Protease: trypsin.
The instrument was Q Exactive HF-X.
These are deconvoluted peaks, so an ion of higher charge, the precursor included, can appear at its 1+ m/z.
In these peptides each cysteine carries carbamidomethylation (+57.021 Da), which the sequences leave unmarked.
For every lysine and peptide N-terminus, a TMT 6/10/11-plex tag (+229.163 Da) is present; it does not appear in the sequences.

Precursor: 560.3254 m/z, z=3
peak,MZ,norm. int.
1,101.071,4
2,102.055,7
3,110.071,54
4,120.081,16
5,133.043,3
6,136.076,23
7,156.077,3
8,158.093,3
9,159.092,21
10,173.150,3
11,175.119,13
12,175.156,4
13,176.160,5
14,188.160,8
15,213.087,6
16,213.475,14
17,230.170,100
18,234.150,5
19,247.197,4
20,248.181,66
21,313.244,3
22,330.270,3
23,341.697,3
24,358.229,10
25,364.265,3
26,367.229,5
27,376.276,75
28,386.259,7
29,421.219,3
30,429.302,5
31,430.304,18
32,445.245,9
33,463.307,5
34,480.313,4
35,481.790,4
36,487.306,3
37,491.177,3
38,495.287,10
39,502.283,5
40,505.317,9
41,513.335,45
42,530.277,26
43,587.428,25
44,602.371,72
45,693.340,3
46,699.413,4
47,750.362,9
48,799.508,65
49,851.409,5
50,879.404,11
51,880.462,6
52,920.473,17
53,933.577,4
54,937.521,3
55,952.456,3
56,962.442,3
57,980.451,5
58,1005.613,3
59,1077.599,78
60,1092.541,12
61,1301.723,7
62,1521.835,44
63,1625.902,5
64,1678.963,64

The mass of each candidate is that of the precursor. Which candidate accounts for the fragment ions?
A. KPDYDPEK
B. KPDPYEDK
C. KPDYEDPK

A, that is, KPDYDPEK. Count the b and y ions that match: 9 for A, 5 for B and 6 for C.

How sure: 99%
Fragment ions:
102.055,immonium E
136.076,immonium Y
230.170,tag ion
376.276,y1
481.790,b4^2
487.306,y2-18
491.177,internal PDYD
505.317,y2
587.428,b1
602.371,y3
799.508,b3
880.462,y5
1077.599,b5
1092.541,y7
1678.963,prec